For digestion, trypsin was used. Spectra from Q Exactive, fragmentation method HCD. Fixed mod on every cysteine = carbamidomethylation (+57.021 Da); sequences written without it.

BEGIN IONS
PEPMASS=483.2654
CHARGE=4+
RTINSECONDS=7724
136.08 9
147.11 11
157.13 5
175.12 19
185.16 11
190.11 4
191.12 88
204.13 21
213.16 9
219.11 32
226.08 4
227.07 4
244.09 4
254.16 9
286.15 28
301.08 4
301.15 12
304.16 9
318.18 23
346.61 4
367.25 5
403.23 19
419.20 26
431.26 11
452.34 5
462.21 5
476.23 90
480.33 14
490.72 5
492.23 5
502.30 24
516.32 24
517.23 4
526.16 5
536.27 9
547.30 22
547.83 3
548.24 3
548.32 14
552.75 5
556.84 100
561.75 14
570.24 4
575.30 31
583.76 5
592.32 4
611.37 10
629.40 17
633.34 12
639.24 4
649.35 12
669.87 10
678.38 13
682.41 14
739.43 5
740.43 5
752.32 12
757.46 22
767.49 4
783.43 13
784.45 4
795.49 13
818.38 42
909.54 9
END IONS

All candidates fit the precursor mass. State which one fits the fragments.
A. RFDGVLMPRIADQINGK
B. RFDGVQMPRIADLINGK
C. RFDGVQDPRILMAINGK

The answer is C, RFDGVQDPRILMAINGK.

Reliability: 0.99
Peak assignments: 556.84 -> y10^2+, 476.23 -> b4, 818.38 -> b7, 575.30 -> b5, 419.20 -> b3, 502.30 -> y5, 318.18 -> y3, 547.30 -> a5, 204.13 -> y2, 480.33 -> internal PRIL, 682.41 -> internal PRILMA, 548.32 -> y10-17^2+, 678.38 -> y12^2+, 633.34 -> y6, 649.35 -> b11^2+, 301.15 -> y3-17, 431.26 -> y4, 147.11 -> y1, 611.37 -> internal PRILM, 669.87 -> y12-17^2+, 254.16 -> internal PR, 536.27 -> b9^2+, 367.25 -> internal PRI, 244.09 -> internal QD